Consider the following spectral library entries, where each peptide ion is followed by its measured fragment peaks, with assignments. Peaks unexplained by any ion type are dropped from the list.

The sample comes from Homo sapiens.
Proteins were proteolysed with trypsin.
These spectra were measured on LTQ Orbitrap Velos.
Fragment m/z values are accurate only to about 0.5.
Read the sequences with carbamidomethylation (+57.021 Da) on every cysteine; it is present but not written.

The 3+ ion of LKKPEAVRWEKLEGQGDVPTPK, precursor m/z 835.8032
'424.2': 9 y4-H2O+
'541.4': 27 y5+
'619.5': 6 b10++
'683.6': 11 b11++
'730.8': 12 b12-H2O++
'749.5': 30 b7-NH3+ or y20-H2O+++
'755.5': 55 y20+++
'804.6': 28 b13++
'824.0': 24 b14-H2O++
'880.3': 4 y9-H2O+
'896.9': 5 b15++
'898.4': 12 y9+
'983.2': 100 b17++
'1032.6': 29 b18++
'1059.5': 10 y19-H2O++
'1068.4': 68 y19++
'1131.8': 27 b20++
'1132.7': 41 y20++
Confidence: confident, 99%

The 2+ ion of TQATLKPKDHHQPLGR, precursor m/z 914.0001
'345.3': 6 y3+
'424.2': 4 y4-H2O+
'442.3': 9 y4+
'497.2': 7 b5-H2O+
'553.4': 4 y5-NH3+
'593.0': 8 y10++
'707.5': 24 y6+
'844.4': 100 y7+
'845.5': 21 y7+ iso1
'905.0': 24 precursor-H2O++
'959.3': 8 y8+
'966.6': 7 b9-NH3+
'983.5': 36 b9+
'1167.6': 9 y10-NH3+
'1184.6': 94 y10+
'1185.5': 33 y10+ iso1
'1312.6': 7 y11+
'1368.8': 9 b12-NH3+
'1595.7': 5 b14+
Confidence: probable, 90%